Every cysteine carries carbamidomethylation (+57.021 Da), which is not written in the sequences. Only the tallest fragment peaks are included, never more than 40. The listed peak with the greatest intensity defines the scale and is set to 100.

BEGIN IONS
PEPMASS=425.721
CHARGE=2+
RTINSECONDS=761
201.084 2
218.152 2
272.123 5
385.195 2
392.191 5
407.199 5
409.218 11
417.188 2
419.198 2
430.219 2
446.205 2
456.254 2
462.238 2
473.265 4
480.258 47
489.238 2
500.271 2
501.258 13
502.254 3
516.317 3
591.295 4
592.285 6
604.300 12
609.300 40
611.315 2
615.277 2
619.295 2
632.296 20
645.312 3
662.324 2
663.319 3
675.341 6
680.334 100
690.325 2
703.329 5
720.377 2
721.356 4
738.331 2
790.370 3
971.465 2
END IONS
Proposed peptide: AVAEAYAR
Conf.: strong, 90%
Share of listed intensity explained: 64%
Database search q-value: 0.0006
Order not fixed by the main ion series: A1-V2, Y6-R8
Interpreted peaks: 680.334: y6; 480.258: y4; 609.300: y5; 409.218: y3; 392.191: y3-NH3; 272.123: internal AEA; 591.295: y5-H2O; 663.319: y6-NH3; 662.324: y6-H2O

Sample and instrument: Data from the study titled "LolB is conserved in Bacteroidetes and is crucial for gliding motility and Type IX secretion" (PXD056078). Sample source (organism): Flavobacterium johnsoniae. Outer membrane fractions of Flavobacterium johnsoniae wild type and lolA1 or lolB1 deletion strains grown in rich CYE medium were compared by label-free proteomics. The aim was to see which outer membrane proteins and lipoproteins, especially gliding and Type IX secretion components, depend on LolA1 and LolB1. Proteolytic enzyme: trypsin. Acquisition was done on timsTOF Pro.